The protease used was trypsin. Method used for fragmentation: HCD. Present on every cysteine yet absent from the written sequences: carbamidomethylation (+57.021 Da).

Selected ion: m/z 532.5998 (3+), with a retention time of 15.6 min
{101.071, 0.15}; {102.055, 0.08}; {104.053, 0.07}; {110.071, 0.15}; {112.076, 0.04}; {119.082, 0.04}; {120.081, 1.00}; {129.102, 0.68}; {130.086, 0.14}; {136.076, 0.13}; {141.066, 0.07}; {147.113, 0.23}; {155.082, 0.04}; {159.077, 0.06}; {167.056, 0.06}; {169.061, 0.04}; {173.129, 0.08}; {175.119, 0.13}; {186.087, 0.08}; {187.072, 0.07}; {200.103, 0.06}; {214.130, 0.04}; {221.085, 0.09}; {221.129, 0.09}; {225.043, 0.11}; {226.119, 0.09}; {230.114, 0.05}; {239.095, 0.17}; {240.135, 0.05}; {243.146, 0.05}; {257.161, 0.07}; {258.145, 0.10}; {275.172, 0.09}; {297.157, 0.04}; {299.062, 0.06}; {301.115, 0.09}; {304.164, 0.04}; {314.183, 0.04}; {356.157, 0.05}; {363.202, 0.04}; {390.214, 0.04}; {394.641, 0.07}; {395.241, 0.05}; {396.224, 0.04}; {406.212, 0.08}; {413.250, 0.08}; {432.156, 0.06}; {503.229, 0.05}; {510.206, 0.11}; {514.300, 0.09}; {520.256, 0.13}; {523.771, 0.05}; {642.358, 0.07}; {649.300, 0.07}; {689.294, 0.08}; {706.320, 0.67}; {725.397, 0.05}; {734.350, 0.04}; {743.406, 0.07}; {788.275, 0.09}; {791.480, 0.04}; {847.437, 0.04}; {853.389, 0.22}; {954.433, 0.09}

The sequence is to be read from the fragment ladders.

Given a precursor m/z of 532.5998 and a charge of 3+, the neutral mass equals 1594.778 Da.

y ladder from the C-terminus, baseline water + proton = 19.018:
y1 147.113: +128.095 = K
y2 275.172: +128.059 = Q
y3 406.212: +131.040 = M
y4 520.256: +114.044 = N
y5 649.300: +129.044 = E
y6 706.320: +57.020 = G
y7 853.389: +147.069 = F
y8 954.433: +101.044 = T
Subtract the last y ion from the whole peptide (MH+): 641.35 = an unassigned stretch

b ladder (N-terminus first), start = proton (1.007):
b2 186.087: +185.080 = possibly A + N, or G + Q (order not shown)
b3 314.183: +128.096 = K
b4 413.250: +99.067 = V
b5 514.300: +101.050 = T
b6 642.358: +128.058 = Q
b7 743.406: +101.048 = T

That gives (185.080 Da)KVTQTFGENMQK; these steps do not settle the rest.

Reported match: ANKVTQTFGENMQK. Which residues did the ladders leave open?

AN weighs 185.080, for the gap of 185.080.
The peptide's calculated mass is 1594.777 Da.

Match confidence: firm, 99%
Peak labels: Imm-Q 101.07, Imm-E 102.06, Imm-M 104.05, Imm-F 120.08, y1-H2O 129.10, y1-NH3 130.09, y1 147.11, internal-GE-CO 159.08, b2-NH3 169.06, b2 186.09, internal-GE 187.07, internal-TQ 230.11, internal-NK 243.15, y2-H2O 257.16, y2-NH3 258.15, y2 275.17, b3-NH3 297.16, internal-GEN 301.12, b3 314.18, b7-H2O^2 363.20, b4-H2O 395.24, b4-NH3 396.22, y3 406.21, b4 413.25, internal-GENM 432.16, y4-NH3 503.23, b5 514.30, y4 520.26, b6 642.36, y5 649.30, y6-NH3 689.29, y6 706.32, b7-H2O 725.40, b7 743.41, y7 853.39, y8 954.43